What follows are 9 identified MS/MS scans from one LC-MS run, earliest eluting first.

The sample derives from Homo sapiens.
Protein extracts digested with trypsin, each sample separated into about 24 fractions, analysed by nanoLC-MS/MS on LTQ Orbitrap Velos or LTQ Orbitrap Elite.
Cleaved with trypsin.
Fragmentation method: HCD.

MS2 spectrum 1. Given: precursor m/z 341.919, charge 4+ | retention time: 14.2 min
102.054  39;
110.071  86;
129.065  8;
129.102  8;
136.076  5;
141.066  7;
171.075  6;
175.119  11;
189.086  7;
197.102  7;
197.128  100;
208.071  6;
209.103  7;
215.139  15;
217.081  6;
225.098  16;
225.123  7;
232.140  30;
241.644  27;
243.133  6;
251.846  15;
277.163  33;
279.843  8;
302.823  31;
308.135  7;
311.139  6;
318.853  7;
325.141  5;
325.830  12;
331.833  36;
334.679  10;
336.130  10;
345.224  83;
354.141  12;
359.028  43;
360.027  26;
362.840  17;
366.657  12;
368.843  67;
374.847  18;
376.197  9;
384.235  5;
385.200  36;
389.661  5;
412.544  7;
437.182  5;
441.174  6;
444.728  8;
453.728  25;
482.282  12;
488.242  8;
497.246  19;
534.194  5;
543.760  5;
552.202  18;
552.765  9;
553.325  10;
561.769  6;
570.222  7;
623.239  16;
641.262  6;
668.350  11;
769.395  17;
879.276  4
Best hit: ELESHTDAHLGR
Reliability: 0.99
Backbone bonds with an ion: 11 of 11
Marked peaks:
102.054  39 "a1";
110.071  86 "immonium H";
129.065  8 "unassigned";
129.102  8 "unassigned";
136.076  5 "unassigned";
141.066  7 "unassigned";
171.075  6 "unassigned";
175.119  11 "y1";
189.086  7 "int. ES-CO";
197.102  7 "int. SH-CO";
197.128  100 "unassigned";
208.071  6 "unassigned";
209.103  7 "int. AH";
215.139  15 "a2";
217.081  6 "int. ES";
225.098  16 "int. SH";
225.123  7 "b2-H2O";
232.140  30 "y2";
241.644  27 "y4++";
243.133  6 "b2";
251.846  15 "unassigned";
277.163  33 "y5++";
279.843  8 "unassigned";
302.823  31 "y8+++";
308.135  7 "unassigned";
311.139  6 "unassigned";
318.853  7 "unassigned";
325.141  5 "unassigned";
325.830  12 "unassigned";
331.833  36 "y9+++";
334.679  10 "y6++";
336.130  10 "int. ESH-H2O";
345.224  83 "y3";
354.141  12 "int. ESH";
359.028  43 "unassigned";
360.027  26 "unassigned";
362.840  17 "unassigned";
366.657  12 "unassigned";
368.843  67 "unassigned";
374.847  18 "y10+++";
376.197  9 "y7-H2O++";
384.235  5 "unassigned";
385.200  36 "y7++";
389.661  5 "unassigned";
412.544  7 "y11+++";
437.182  5 "unassigned";
441.174  6 "int. SHTD";
444.728  8 "y8-H2O++";
453.728  25 "y8++";
482.282  12 "y4";
488.242  8 "y9-H2O++";
497.246  19 "y9++";
534.194  5 "unassigned";
543.760  5 "unassigned";
552.202  18 "unassigned";
552.765  9 "y10-H2O++";
553.325  10 "y5";
561.769  6 "y10++";
570.222  7 "unassigned";
623.239  16 "unassigned";
641.262  6 "unassigned";
668.350  11 "y6";
769.395  17 "y7";
879.276  4 "unassigned"

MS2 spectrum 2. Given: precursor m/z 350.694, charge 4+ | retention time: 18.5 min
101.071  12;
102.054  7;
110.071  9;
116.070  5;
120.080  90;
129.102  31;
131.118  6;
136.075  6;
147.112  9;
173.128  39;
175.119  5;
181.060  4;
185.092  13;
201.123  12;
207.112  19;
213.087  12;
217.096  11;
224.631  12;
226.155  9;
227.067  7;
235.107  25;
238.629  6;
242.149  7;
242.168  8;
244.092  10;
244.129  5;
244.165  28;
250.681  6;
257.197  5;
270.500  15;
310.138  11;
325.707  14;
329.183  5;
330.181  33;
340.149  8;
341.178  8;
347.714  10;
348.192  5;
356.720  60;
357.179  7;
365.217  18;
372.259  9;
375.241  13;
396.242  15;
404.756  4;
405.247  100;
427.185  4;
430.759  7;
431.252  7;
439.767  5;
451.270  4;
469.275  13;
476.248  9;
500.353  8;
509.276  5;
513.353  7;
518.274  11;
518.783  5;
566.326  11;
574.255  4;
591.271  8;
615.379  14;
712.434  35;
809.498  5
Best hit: FSLQDPPN[Deamidated]KKPK
Reliability: 0.99
Backbone bonds with an ion: 10 of 11
Marked peaks:
101.071  12 "immonium Q";
102.054  7 "unassigned";
110.071  9 "unassigned";
116.070  5 "unassigned";
120.080  90 "immonium F";
129.102  31 "y1-H2O";
131.118  6 "unassigned";
136.075  6 "unassigned";
147.112  9 "y1";
173.128  39 "int. SL-CO";
175.119  5 "unassigned";
181.060  4 "unassigned";
185.092  13 "int. DP-CO";
201.123  12 "int. SL";
207.112  19 "a2";
213.087  12 "int. DP";
217.096  11 "b2-H2O";
224.631  12 "unassigned";
226.155  9 "y2-H2O";
227.067  7 "unassigned";
235.107  25 "b2";
238.629  6 "unassigned";
242.149  7 "int. LQ";
242.168  8 "y4-NH3++";
244.092  10 "int. QD";
244.129  5 "int. N[Deamidated]K";
244.165  28 "y2";
250.681  6 "y4++";
257.197  5 "int. KK";
270.500  15 "y7+++";
310.138  11 "int. DPP";
325.707  14 "unassigned";
329.183  5 "int. SLQ";
330.181  33 "b3-H2O";
340.149  8 "unassigned";
341.178  8 "int. PN[Deamidated]K";
347.714  10 "unassigned";
348.192  5 "b3";
356.720  60 "y6++";
357.179  7 "unassigned";
365.217  18 "unassigned";
372.259  9 "y3";
375.241  13 "unassigned";
396.242  15 "unassigned";
404.756  4 "unassigned";
405.247  100 "y7++";
427.185  4 "unassigned";
430.759  7 "unassigned";
431.252  7 "unassigned";
439.767  5 "unassigned";
451.270  4 "unassigned";
469.275  13 "int. PN[Deamidated]KK";
476.248  9 "b4";
500.353  8 "y4";
509.276  5 "unassigned";
513.353  7 "unassigned";
518.274  11 "y9-NH3++";
518.783  5 "unassigned";
566.326  11 "int. PPN[Deamidated]KK";
574.255  4 "b5-NH3";
591.271  8 "b5";
615.379  14 "y5";
712.434  35 "y6";
809.498  5 "unassigned"

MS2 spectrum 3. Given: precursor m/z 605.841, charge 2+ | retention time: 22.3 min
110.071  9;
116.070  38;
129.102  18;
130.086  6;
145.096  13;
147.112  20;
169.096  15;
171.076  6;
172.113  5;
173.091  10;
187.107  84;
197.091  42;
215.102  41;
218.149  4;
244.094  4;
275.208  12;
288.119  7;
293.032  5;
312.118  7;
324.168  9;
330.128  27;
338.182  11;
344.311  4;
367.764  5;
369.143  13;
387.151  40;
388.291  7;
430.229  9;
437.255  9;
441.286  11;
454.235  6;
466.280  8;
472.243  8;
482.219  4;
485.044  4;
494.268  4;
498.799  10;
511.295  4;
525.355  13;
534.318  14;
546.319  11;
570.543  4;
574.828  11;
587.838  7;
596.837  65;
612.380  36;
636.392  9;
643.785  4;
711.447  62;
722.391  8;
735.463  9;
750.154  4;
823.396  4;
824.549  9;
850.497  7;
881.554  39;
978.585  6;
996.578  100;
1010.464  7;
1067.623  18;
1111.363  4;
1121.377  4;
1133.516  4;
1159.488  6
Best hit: [Acetyl]-TADGIVSHLKK
Reliability: 0.99
Backbone bonds with an ion: 10 of 10
Marked peaks:
110.071  9 "immonium H";
116.070  38 "a1";
129.102  18 "y1-H2O";
130.086  6 "y1-NH3";
145.096  13 "unassigned";
147.112  20 "y1";
169.096  15 "unassigned";
171.076  6 "unassigned";
172.113  5 "unassigned";
173.091  10 "unassigned";
187.107  84 "a2";
197.091  42 "b2-H2O";
215.102  41 "b2";
218.149  4 "unassigned";
244.094  4 "int. ADG";
275.208  12 "y2";
288.119  7 "unassigned";
293.032  5 "unassigned";
312.118  7 "b3-H2O";
324.168  9 "int. VSH";
330.128  27 "b3";
338.182  11 "int. SHL";
344.311  4 "unassigned";
367.764  5 "unassigned";
369.143  13 "b4-H2O";
387.151  40 "b4";
388.291  7 "y3";
430.229  9 "unassigned";
437.255  9 "unassigned";
441.286  11 "y8++";
454.235  6 "unassigned";
466.280  8 "int. SHLK";
472.243  8 "unassigned";
482.219  4 "b5-H2O";
485.044  4 "unassigned";
494.268  4 "unassigned";
498.799  10 "y9++";
511.295  4 "unassigned";
525.355  13 "y4";
534.318  14 "y10++";
546.319  11 "unassigned";
570.543  4 "unassigned";
574.828  11 "unassigned";
587.838  7 "unassigned";
596.837  65 "prec-H2O++";
612.380  36 "y5";
636.392  9 "unassigned";
643.785  4 "unassigned";
711.447  62 "y6";
722.391  8 "unassigned";
735.463  9 "unassigned";
750.154  4 "unassigned";
823.396  4 "b8";
824.549  9 "y7";
850.497  7 "unassigned";
881.554  39 "y8";
978.585  6 "y9-H2O";
996.578  100 "y9";
1010.464  7 "unassigned";
1067.623  18 "y10";
1111.363  4 "unassigned";
1121.377  4 "unassigned";
1133.516  4 "unassigned";
1159.488  6 "unassigned"

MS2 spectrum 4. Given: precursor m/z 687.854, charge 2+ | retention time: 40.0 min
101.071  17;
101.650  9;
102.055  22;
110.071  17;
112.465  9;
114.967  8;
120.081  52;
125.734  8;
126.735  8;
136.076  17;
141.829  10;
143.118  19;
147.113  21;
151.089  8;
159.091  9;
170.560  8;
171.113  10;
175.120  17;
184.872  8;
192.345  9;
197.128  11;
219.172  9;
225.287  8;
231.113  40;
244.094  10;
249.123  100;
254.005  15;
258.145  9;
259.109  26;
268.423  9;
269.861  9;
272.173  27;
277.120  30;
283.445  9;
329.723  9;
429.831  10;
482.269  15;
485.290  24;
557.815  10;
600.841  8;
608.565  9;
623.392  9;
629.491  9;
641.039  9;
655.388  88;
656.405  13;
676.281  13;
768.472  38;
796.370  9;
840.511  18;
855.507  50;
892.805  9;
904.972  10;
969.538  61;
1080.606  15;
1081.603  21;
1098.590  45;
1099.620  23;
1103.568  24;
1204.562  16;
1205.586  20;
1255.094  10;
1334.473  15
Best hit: [Acetyl]-SFENSLGINVPR
Reliability: 0.99
Backbone bonds with an ion: 8 of 11
Marked peaks:
101.071  17 "unassigned";
101.650  9 "unassigned";
102.055  22 "a1";
110.071  17 "unassigned";
112.465  9 "unassigned";
114.967  8 "unassigned";
120.081  52 "immonium F";
125.734  8 "unassigned";
126.735  8 "unassigned";
136.076  17 "unassigned";
141.829  10 "unassigned";
143.118  19 "int. LG-CO";
147.113  21 "unassigned";
151.089  8 "unassigned";
159.091  9 "unassigned";
170.560  8 "unassigned";
171.113  10 "int. LG";
175.120  17 "y1";
184.872  8 "unassigned";
192.345  9 "unassigned";
197.128  11 "int. VP";
219.172  9 "unassigned";
225.287  8 "unassigned";
231.113  40 "unassigned";
244.094  10 "int. EN";
249.123  100 "a2";
254.005  15 "unassigned";
258.145  9 "int. SLG";
259.109  26 "b2-H2O";
268.423  9 "unassigned";
269.861  9 "unassigned";
272.173  27 "y2";
277.120  30 "b2";
283.445  9 "unassigned";
329.723  9 "unassigned";
429.831  10 "unassigned";
482.269  15 "unassigned";
485.290  24 "y4";
557.815  10 "unassigned";
600.841  8 "unassigned";
608.565  9 "unassigned";
623.392  9 "unassigned";
629.491  9 "unassigned";
641.039  9 "unassigned";
655.388  88 "y6";
656.405  13 "unassigned";
676.281  13 "unassigned";
768.472  38 "y7";
796.370  9 "unassigned";
840.511  18 "unassigned";
855.507  50 "y8";
892.805  9 "unassigned";
904.972  10 "unassigned";
969.538  61 "y9";
1080.606  15 "unassigned";
1081.603  21 "unassigned";
1098.590  45 "y10";
1099.620  23 "unassigned";
1103.568  24 "unassigned";
1204.562  16 "unassigned";
1205.586  20 "unassigned";
1255.094  10 "unassigned";
1334.473  15 "unassigned"

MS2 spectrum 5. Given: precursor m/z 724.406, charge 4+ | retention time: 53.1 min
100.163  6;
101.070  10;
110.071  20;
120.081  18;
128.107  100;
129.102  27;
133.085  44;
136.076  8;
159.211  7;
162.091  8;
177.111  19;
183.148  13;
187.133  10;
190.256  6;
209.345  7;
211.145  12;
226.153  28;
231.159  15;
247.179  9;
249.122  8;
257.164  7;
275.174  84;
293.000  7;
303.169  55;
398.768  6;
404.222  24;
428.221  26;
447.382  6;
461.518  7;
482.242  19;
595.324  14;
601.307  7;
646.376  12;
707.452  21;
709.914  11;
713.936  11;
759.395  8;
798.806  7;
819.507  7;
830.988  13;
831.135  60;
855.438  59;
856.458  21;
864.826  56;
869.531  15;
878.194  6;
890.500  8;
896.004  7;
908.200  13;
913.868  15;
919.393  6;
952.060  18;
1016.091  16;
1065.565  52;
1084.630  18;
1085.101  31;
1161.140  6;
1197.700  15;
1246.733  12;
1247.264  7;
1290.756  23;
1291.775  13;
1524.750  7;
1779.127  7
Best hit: [Acetyl]-IFTPLLHQIELEKPKPIPYIYGSR
Reliability: 0.90
Backbone bonds with an ion: 9 of 23
Marked peaks:
100.163  6 "unassigned";
101.070  10 "immonium Q";
110.071  20 "immonium H";
120.081  18 "immonium F";
128.107  100 "a1";
129.102  27 "unassigned";
133.085  44 "unassigned";
136.076  8 "immonium Y";
159.211  7 "unassigned";
162.091  8 "unassigned";
177.111  19 "unassigned";
183.148  13 "int. PL-CO";
187.133  10 "unassigned";
190.256  6 "unassigned";
209.345  7 "unassigned";
211.145  12 "int. PL";
226.153  28 "int. KP";
231.159  15 "unassigned";
247.179  9 "unassigned";
249.122  8 "int. FT";
257.164  7 "unassigned";
275.174  84 "a2";
293.000  7 "unassigned";
303.169  55 "b2";
398.768  6 "unassigned";
404.222  24 "b3";
428.221  26 "y7++";
447.382  6 "unassigned";
461.518  7 "unassigned";
482.242  19 "y4";
595.324  14 "y5";
601.307  7 "unassigned";
646.376  12 "unassigned";
707.452  21 "unassigned";
709.914  11 "y12++";
713.936  11 "unassigned";
759.395  8 "unassigned";
798.806  7 "unassigned";
819.507  7 "unassigned";
830.988  13 "y14++";
831.135  60 "y21+++";
855.438  59 "y7";
856.458  21 "unassigned";
864.826  56 "y22+++";
869.531  15 "unassigned";
878.194  6 "unassigned";
890.500  8 "unassigned";
896.004  7 "unassigned";
908.200  13 "unassigned";
913.868  15 "unassigned";
919.393  6 "unassigned";
952.060  18 "unassigned";
1016.091  16 "unassigned";
1065.565  52 "y9";
1084.630  18 "unassigned";
1085.101  31 "unassigned";
1161.140  6 "unassigned";
1197.700  15 "y20++";
1246.733  12 "unassigned";
1247.264  7 "unassigned";
1290.756  23 "unassigned";
1291.775  13 "unassigned";
1524.750  7 "unassigned";
1779.127  7 "unassigned"

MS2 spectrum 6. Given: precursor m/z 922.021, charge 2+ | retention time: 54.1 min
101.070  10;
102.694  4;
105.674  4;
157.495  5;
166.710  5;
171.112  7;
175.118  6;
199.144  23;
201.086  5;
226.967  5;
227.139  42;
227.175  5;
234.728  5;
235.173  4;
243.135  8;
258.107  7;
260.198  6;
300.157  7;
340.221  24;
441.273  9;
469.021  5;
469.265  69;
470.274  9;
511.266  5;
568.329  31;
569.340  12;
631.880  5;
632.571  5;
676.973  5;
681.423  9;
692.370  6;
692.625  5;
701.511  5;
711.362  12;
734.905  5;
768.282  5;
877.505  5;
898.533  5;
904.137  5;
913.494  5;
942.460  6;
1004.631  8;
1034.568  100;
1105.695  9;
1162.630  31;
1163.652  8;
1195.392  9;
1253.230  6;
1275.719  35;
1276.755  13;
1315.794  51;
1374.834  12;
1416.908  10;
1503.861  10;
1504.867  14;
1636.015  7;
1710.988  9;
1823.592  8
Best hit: [Acetyl]-ALIEVLQPLIAEHQAR
Reliability: 0.99
Backbone bonds with an ion: 9 of 15
Marked peaks:
101.070  10 "immonium Q";
102.694  4 "unassigned";
105.674  4 "unassigned";
157.495  5 "unassigned";
166.710  5 "unassigned";
171.112  7 "unassigned";
175.118  6 "y1";
199.144  23 "a2";
201.086  5 "int. AE";
226.967  5 "unassigned";
227.139  42 "b2";
227.175  5 "int. LI";
234.728  5 "unassigned";
235.173  4 "unassigned";
243.135  8 "int. IE";
258.107  7 "unassigned";
260.198  6 "unassigned";
300.157  7 "unassigned";
340.221  24 "b3";
441.273  9 "a4";
469.021  5 "unassigned";
469.265  69 "b4";
470.274  9 "unassigned";
511.266  5 "y4";
568.329  31 "b5";
569.340  12 "unassigned";
631.880  5 "unassigned";
632.571  5 "unassigned";
676.973  5 "unassigned";
681.423  9 "b6";
692.370  6 "unassigned";
692.625  5 "unassigned";
701.511  5 "unassigned";
711.362  12 "y6";
734.905  5 "unassigned";
768.282  5 "unassigned";
877.505  5 "unassigned";
898.533  5 "unassigned";
904.137  5 "unassigned";
913.494  5 "prec-NH3++";
942.460  6 "unassigned";
1004.631  8 "unassigned";
1034.568  100 "y9";
1105.695  9 "unassigned";
1162.630  31 "y10";
1163.652  8 "unassigned";
1195.392  9 "unassigned";
1253.230  6 "unassigned";
1275.719  35 "y11";
1276.755  13 "unassigned";
1315.794  51 "unassigned";
1374.834  12 "unassigned";
1416.908  10 "unassigned";
1503.861  10 "unassigned";
1504.867  14 "unassigned";
1636.015  7 "unassigned";
1710.988  9 "unassigned";
1823.592  8 "unassigned"

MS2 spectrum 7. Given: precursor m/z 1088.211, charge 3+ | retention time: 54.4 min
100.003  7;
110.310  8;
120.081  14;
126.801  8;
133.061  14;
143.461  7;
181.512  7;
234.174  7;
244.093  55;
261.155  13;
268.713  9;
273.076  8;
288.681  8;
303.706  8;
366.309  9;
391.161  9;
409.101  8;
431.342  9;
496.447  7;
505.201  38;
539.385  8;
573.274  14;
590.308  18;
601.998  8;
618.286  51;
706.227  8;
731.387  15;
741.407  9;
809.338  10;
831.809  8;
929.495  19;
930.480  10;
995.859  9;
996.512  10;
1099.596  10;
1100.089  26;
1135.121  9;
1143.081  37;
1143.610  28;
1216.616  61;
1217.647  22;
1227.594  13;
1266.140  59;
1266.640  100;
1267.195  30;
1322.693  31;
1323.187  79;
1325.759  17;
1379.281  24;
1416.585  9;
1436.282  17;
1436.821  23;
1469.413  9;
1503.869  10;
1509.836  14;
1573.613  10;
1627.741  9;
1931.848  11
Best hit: DQFNLIVFSTEATQWRPSLVPASAENVNK at M+1
Reliability: 0.90
Backbone bonds with an ion: 9 of 28
Marked peaks:
100.003  7 "unassigned";
110.310  8 "unassigned";
120.081  14 "immonium F";
126.801  8 "unassigned";
133.061  14 "unassigned";
143.461  7 "unassigned";
181.512  7 "unassigned";
234.174  7 "unassigned";
244.093  55 "b2";
261.155  13 "y2";
268.713  9 "unassigned";
273.076  8 "unassigned";
288.681  8 "unassigned";
303.706  8 "unassigned";
366.309  9 "unassigned";
391.161  9 "b3";
409.101  8 "unassigned";
431.342  9 "unassigned";
496.447  7 "unassigned";
505.201  38 "b4";
539.385  8 "unassigned";
573.274  14 "unassigned";
590.308  18 "unassigned";
601.998  8 "unassigned";
618.286  51 "b5";
706.227  8 "unassigned";
731.387  15 "unassigned";
741.407  9 "y14++";
809.338  10 "unassigned";
831.809  8 "unassigned";
929.495  19 "unassigned";
930.480  10 "unassigned";
995.859  9 "unassigned";
996.512  10 "unassigned";
1099.596  10 "unassigned";
1100.089  26 "unassigned";
1135.121  9 "unassigned";
1143.081  37 "y21++";
1143.610  28 "unassigned";
1216.616  61 "y22++";
1217.647  22 "unassigned";
1227.594  13 "unassigned";
1266.140  59 "y23++";
1266.640  100 "y23++ M+1";
1267.195  30 "unassigned";
1322.693  31 "y24++";
1323.187  79 "y24++ M+1";
1325.759  17 "unassigned";
1379.281  24 "unassigned";
1416.585  9 "unassigned";
1436.282  17 "unassigned";
1436.821  23 "unassigned";
1469.413  9 "unassigned";
1503.869  10 "unassigned";
1509.836  14 "unassigned";
1573.613  10 "unassigned";
1627.741  9 "unassigned";
1931.848  11 "unassigned"

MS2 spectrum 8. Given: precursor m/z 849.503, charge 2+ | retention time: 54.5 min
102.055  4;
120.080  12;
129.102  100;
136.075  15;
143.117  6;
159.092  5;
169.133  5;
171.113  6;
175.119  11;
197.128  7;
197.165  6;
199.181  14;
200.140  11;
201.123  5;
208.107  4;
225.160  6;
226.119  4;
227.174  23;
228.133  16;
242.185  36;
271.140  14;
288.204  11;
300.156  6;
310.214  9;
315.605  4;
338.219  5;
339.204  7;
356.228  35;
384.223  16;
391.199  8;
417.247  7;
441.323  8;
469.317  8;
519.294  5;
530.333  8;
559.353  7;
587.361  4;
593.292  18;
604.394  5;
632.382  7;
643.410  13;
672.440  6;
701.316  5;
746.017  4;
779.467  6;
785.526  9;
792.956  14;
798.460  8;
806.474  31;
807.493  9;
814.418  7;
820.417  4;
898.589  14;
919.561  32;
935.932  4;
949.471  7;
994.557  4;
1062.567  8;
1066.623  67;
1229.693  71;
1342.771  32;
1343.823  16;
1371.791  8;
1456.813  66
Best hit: LKNLYFLYLIELR
Reliability: 0.99
Backbone bonds with an ion: 12 of 12
Marked peaks:
102.055  4 "immonium E";
120.080  12 "immonium F";
129.102  100 "unassigned";
136.075  15 "immonium Y";
143.117  6 "unassigned";
159.092  5 "unassigned";
169.133  5 "unassigned";
171.113  6 "unassigned";
175.119  11 "y1";
197.128  7 "unassigned";
197.165  6 "unassigned";
199.181  14 "int. LI-CO";
200.140  11 "int. NL-CO";
201.123  5 "unassigned";
208.107  4 "unassigned";
225.160  6 "b2-NH3";
226.119  4 "unassigned";
227.174  23 "int. LI";
228.133  16 "int. NL";
242.185  36 "b2";
271.140  14 "unassigned";
288.204  11 "y2";
300.156  6 "unassigned";
310.214  9 "unassigned";
315.605  4 "unassigned";
338.219  5 "b3-H2O";
339.204  7 "b3-NH3";
356.228  35 "b3";
384.223  16 "unassigned";
391.199  8 "int. NLY";
417.247  7 "y3";
441.323  8 "unassigned";
469.317  8 "b4";
519.294  5 "b8-H2O++";
530.333  8 "y4";
559.353  7 "unassigned";
587.361  4 "unassigned";
593.292  18 "unassigned";
604.394  5 "unassigned";
632.382  7 "b5";
643.410  13 "y5";
672.440  6 "unassigned";
701.316  5 "unassigned";
746.017  4 "unassigned";
779.467  6 "unassigned";
785.526  9 "unassigned";
792.956  14 "y12++";
798.460  8 "unassigned";
806.474  31 "y6";
807.493  9 "unassigned";
814.418  7 "unassigned";
820.417  4 "unassigned";
898.589  14 "unassigned";
919.561  32 "y7";
935.932  4 "unassigned";
949.471  7 "unassigned";
994.557  4 "unassigned";
1062.567  8 "unassigned";
1066.623  67 "y8";
1229.693  71 "y9";
1342.771  32 "y10";
1343.823  16 "unassigned";
1371.791  8 "unassigned";
1456.813  66 "y11"

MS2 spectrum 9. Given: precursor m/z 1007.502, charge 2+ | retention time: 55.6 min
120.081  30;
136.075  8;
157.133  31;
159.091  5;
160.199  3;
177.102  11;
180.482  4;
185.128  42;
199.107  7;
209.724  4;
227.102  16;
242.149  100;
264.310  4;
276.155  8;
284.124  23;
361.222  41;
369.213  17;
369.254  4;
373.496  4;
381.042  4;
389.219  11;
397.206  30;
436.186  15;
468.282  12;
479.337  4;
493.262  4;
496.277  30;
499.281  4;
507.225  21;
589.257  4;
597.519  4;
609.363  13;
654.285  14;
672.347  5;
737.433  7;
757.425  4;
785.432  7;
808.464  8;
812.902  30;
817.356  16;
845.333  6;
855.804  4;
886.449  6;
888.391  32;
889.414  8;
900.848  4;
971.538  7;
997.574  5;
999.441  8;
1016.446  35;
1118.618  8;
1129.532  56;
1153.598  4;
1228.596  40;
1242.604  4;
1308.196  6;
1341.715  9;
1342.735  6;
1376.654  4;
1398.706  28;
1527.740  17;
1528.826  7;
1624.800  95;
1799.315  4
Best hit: ALGFPEGLVIQAYFAC[Carbamidomethyl]EK at M+1
Reliability: 0.90
Backbone bonds with an ion: 15 of 17
Marked peaks:
120.081  30 "immonium F";
136.075  8 "immonium Y";
157.133  31 "a2";
159.091  5 "unassigned";
160.199  3 "unassigned";
177.102  11 "unassigned";
180.482  4 "unassigned";
185.128  42 "b2";
199.107  7 "int. PE-CO";
209.724  4 "unassigned";
227.102  16 "int. PE";
242.149  100 "b3";
264.310  4 "unassigned";
276.155  8 "y2";
284.124  23 "int. PEG";
361.222  41 "a4";
369.213  17 "unassigned";
369.254  4 "unassigned";
373.496  4 "unassigned";
381.042  4 "unassigned";
389.219  11 "b4";
397.206  30 "int. PEGL";
436.186  15 "y3";
468.282  12 "unassigned";
479.337  4 "unassigned";
493.262  4 "unassigned";
496.277  30 "int. PEGLV";
499.281  4 "unassigned";
507.225  21 "y4";
589.257  4 "unassigned";
597.519  4 "unassigned";
609.363  13 "int. PEGLVI";
654.285  14 "y5";
672.347  5 "b7";
737.433  7 "unassigned";
757.425  4 "a8";
785.432  7 "b8";
808.464  8 "unassigned";
812.902  30 "y14++";
817.356  16 "y6";
845.333  6 "unassigned";
855.804  4 "unassigned";
886.449  6 "y15++";
888.391  32 "y7";
889.414  8 "unassigned";
900.848  4 "unassigned";
971.538  7 "unassigned";
997.574  5 "b10";
999.441  8 "y8-NH3";
1016.446  35 "y8";
1118.618  8 "unassigned";
1129.532  56 "y9";
1153.598  4 "unassigned";
1228.596  40 "y10";
1242.604  4 "unassigned";
1308.196  6 "unassigned";
1341.715  9 "b13-H2O";
1342.735  6 "unassigned";
1376.654  4 "unassigned";
1398.706  28 "y12";
1527.740  17 "y13";
1528.826  7 "unassigned";
1624.800  95 "y14";
1799.315  4 "unassigned"